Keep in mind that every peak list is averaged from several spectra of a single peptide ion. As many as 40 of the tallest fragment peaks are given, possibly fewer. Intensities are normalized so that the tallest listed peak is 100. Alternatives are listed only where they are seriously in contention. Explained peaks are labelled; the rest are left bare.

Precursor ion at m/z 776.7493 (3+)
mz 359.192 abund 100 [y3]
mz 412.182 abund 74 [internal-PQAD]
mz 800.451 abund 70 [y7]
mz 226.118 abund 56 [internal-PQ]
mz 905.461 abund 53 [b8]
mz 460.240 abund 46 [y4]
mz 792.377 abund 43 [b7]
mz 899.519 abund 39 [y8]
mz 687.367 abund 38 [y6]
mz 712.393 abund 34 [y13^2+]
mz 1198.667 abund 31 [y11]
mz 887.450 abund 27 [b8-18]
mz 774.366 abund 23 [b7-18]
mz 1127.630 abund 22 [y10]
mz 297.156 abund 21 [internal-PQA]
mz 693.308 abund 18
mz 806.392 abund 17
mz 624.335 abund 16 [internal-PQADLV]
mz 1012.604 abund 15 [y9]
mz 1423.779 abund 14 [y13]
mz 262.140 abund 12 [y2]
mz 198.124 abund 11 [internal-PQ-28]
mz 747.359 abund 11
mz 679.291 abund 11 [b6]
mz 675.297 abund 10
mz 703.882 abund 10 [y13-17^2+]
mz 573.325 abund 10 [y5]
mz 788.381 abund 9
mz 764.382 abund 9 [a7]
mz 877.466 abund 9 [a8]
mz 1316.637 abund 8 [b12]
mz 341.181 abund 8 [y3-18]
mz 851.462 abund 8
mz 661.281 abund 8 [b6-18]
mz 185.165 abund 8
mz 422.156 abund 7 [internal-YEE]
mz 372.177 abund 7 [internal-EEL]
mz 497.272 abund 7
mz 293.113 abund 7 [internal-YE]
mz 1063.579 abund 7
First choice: VGTYEELIPQADLVINLTPDK
How sure: 99%
Intensity explained: 90%
Bonds covered: 13 of 20
Protein match: Ketol-acid reductoisomerase (NADP(+)) (ilvC, P05793)
Position in protein: 89-109

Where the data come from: The sample comes from Escherichia coli. The peptide ions were fragmented by HCD.